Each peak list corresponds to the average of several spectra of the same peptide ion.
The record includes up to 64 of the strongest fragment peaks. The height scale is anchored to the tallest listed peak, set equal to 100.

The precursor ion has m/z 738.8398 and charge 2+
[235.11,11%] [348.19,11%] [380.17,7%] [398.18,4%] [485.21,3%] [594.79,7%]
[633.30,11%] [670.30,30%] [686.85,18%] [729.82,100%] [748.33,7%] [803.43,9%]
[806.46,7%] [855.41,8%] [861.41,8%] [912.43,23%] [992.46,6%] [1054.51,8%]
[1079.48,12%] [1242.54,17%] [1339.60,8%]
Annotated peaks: {"y5": 633.30, "y6 +D": 748.33, "y7 +L": 861.41, "y8 +M": 992.46, "y9 +S": 1079.48, "y10 +Y": 1242.54, "y11 +P": 1339.60, "y11 2+": 670.30, "b2 +HP": 235.11, "b3 +Y": 398.18, "b4 +S": 485.21, "b3-H2O": 380.17, "prec-H2O 2+": 729.82}
What it could be:
1) HPYSMLDC[Carbamidomethyl]VAQR: confident
Formula: C62H97N19O19S2
Monoisotopic mass: 1475.6650 Da
Backbone bonds with an ion: 7 of 11

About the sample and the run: The biological material was derived from Zea mays. Method used for fragmentation: CID.